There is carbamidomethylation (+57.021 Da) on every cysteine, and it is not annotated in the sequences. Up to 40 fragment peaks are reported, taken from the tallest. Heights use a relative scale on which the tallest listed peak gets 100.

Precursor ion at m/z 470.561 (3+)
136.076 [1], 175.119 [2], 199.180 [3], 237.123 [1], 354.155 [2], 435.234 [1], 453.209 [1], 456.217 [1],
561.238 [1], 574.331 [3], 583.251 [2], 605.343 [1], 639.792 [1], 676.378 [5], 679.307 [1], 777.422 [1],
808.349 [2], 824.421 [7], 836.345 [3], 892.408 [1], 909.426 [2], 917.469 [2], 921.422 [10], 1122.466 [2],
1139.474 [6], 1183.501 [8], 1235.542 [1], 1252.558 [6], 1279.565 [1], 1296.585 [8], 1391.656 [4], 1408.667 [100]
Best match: LLANQEEGTQIR plus a calcium ion in place of two protons (+37.947 Da), site not determined
Confidence: 40%
Alternative assignments: other, 60%
Measured neutral mass: 1408.661 Da
Peaks accounted for:
136.076 [1] <?>, 175.119 [2] <y1>, 199.180 [3] <a2>, 237.123 [1] <?>, 354.155 [2] <?>, 435.234 [1] <?>, 453.209 [1] <?>, 456.217 [1] <?>,
561.238 [1] <?>, 574.331 [3] <y5>, 583.251 [2] <y10-H2O²⁺>, 605.343 [1] <?>, 639.792 [1] <y11-H2O²⁺>, 676.378 [5] <?>, 679.307 [1] <?>, 777.422 [1] <?>,
808.349 [2] <a7>, 824.421 [7] <?>, 836.345 [3] <b7>, 892.408 [1] <?>, 909.426 [2] <?>, 917.469 [2] <?>, 921.422 [10] <?>, 1122.466 [2] <b10>,
1139.474 [6] <?>, 1183.501 [8] <y10>, 1235.542 [1] <?>, 1252.558 [6] <?>, 1279.565 [1] <y11-NH3>, 1296.585 [8] <y11>, 1391.656 [4] <?>, 1408.667 [100] <?>

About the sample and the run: Protein cleavage by trypsin. The experiment used Orbitrap Fusion Lumos as its mass spectrometer. Note that fragments of known charge are reported as if singly charged.